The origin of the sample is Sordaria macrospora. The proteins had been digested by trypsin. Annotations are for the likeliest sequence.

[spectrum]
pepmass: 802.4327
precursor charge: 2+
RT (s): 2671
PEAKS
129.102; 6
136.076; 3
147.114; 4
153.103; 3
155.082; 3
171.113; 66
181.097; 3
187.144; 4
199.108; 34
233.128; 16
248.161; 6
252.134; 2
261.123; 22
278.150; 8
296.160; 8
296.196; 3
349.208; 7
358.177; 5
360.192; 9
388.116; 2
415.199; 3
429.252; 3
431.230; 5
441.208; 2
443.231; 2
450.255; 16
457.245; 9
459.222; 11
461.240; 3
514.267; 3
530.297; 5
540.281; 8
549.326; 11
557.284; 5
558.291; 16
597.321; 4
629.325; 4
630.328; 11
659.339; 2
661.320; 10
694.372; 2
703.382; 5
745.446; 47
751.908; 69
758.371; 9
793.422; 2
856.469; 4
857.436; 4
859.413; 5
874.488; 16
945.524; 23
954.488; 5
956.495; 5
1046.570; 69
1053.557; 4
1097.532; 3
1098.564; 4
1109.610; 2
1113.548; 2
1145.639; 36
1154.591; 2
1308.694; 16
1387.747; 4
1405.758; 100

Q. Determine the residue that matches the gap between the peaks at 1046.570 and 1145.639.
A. With a residue mass of 99.068, valine (V) matches the gap of 99.069.

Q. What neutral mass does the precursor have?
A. 1602.851 Da, from (m/z − 1.00728) × 2.

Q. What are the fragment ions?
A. {"y(1)": 147.114, "y(2)": 248.161, "y(3)": 349.208, "y(4)": 450.255, "y(5)": 549.326, "y(7)": 745.446, "y(8)": 874.488, "y(9)": 945.524, "y(10)": 1046.570, "y(11)": 1145.639, "y(12)": 1308.694, "y(13)": 1405.758, "y(13)(2+)": 703.382, "y(14)(2+)": 751.908, "b(2)": 199.108, "b(3)": 296.160, "b(4)": 459.222, "b(5)": 558.291, "b(6)": 659.339, "b(8)": 859.413, "y(1)-H2O": 129.102, "y(8)-H2O": 856.469, "y(13)-H2O": 1387.747, "y(13)-H2O(2+)": 694.372, "b(2)-H2O": 181.097, "b(3)-H2O": 278.150, "b(4)-H2O": 441.208, "b(5)-H2O": 540.281, "a(2)": 171.113, "a(4)": 431.230, "a(5)": 530.297, "precursor-H2O(2+)": 793.422, "internal PY-CO": 233.128, "internal PY": 261.123, "internal PVV": 296.196, "internal PPY": 358.177, "internal PYV": 360.192, "internal PPYV": 457.245, "internal PYVT": 461.240, "internal PPYVTA": 629.325, "internal PYVTAE": 661.320, "immonium Y": 136.076}

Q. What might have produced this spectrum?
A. TPPYVTAEPVVTTTK
Match probability: 0.99
Could also be: none in contention

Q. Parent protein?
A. PPM-type phosphatase domain-containing protein (SMACR_02452, A0A8S8ZTJ4), residues 430 to 444.